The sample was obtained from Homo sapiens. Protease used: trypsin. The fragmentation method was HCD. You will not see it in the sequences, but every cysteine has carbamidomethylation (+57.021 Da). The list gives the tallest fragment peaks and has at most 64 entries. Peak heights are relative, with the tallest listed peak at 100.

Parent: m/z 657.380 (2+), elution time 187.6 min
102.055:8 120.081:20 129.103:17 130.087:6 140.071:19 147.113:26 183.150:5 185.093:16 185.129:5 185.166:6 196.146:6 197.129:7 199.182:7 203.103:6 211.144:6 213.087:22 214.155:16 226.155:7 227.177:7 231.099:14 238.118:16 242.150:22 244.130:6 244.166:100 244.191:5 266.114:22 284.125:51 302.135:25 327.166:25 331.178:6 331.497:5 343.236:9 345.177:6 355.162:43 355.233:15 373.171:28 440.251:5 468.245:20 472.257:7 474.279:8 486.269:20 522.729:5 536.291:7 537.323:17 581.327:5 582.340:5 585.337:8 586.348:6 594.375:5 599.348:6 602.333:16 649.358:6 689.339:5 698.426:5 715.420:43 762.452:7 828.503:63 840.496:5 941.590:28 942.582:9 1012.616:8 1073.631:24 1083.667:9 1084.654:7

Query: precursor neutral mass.
(m/z − 1.00728) × 2 = 1312.745 Da.

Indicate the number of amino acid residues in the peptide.
Residues: 12.

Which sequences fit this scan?
ETAAILLQMVPK, 99%

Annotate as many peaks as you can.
{"a1": 102.055, "y1-H2O": 129.103, "y1-NH3": 130.087, "y1": 147.113, "int(AI)": 185.129, "int(VP)": 197.129, "int(IL-CO)": 199.182, "a2": 203.103, "b2-H2O": 213.087, "int(LQ-CO)": 214.155, "y2-H2O": 226.155, "int(IL)": 227.177, "b2": 231.099, "int(LQ)": 242.150, "int(TAA)": 244.130, "y2": 244.166, "b3-H2O": 284.125, "b3": 302.135, "y3": 343.236, "a4": 345.177, "b4-H2O": 355.162, "int(LLQ)": 355.233, "b4": 373.171, "b5-H2O": 468.245, "int(LQMV)": 472.257, "y4": 474.279, "b6-H2O": 581.327, "b6": 599.348, "y5": 602.333, "y6": 715.420, "y7": 828.503, "b8": 840.496, "y8": 941.590, "y9": 1012.616, "y10": 1083.667}

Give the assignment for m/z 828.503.
m/z 828.503 is y7: the last 7 residues (LLQMVPK), charge 1+.